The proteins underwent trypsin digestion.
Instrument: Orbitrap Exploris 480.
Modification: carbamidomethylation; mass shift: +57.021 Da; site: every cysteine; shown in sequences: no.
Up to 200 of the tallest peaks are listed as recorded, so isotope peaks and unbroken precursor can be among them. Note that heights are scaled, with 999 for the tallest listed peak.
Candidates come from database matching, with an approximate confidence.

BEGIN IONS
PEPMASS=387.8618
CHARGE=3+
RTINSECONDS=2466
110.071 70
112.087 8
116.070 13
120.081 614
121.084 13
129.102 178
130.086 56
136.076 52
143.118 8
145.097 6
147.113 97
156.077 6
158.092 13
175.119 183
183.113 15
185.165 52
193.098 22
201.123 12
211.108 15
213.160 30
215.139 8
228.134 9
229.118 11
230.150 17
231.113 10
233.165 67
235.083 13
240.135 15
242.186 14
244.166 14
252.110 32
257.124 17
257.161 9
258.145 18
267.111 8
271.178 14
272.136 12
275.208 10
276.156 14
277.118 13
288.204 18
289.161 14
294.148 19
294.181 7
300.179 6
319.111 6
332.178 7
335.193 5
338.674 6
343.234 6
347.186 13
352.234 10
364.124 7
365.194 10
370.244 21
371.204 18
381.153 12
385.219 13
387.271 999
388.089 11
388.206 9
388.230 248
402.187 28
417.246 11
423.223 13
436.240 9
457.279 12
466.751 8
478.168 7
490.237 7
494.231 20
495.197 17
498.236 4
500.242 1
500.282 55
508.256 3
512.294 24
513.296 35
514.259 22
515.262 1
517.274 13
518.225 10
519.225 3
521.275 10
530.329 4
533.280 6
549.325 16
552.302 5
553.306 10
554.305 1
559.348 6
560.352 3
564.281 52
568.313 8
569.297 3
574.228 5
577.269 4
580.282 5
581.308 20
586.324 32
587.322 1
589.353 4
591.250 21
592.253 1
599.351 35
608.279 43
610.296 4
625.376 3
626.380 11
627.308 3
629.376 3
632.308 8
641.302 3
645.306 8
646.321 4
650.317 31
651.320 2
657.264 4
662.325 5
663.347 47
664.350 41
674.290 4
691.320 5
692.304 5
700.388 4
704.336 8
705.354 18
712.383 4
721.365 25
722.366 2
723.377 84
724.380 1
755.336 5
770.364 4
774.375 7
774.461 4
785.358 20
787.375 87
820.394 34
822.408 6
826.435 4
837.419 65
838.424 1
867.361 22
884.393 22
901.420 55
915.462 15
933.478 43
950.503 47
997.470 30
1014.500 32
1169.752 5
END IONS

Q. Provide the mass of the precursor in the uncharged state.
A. The m/z less the proton mass (1.00728), all multiplied by 3, is 1160.564 Da.

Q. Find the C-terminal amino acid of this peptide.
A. Lysine (K).

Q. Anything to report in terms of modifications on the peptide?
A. Yes. Mods: oxidation on M8.

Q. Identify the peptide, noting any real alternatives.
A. FLNHENLM[Oxidation]K
Certainty: 99%

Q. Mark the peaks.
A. {"110.071": "Imm-H", "120.081": "Imm-F", "121.084": "Imm-F iso1", "129.102": "y1-H2O", "130.086": "y1-NH3", "147.113": "y1", "230.150": "y2-CH4SO", "233.165": "a2", "277.118": "y2-NH3", "294.148": "y2", "343.234": "y3-CH4SO", "365.194": "internal LNH", "381.153": "internal NHE", "457.279": "y4-CH4SO", "495.197": "internal NHEN", "521.275": "y4", "632.308": "y5-H2O", "641.302": "b5", "650.317": "y5", "651.320": "y5 iso1", "723.377": "y6-CH4SO", "724.380": "y6-CH4SO iso1", "787.375": "y6", "837.419": "y7-CH4SO", "838.424": "y7-CH4SO iso1", "884.393": "y7-NH3", "901.420": "y7", "950.503": "y8-CH4SO", "1014.500": "y8"}

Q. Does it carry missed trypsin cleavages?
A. No missed sites.

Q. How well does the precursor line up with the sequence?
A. The calculated m/z comes out at 387.8622, for an error of -1.1 ppm.

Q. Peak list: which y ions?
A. y1, y2, y4, y5, y6, y7 and y8.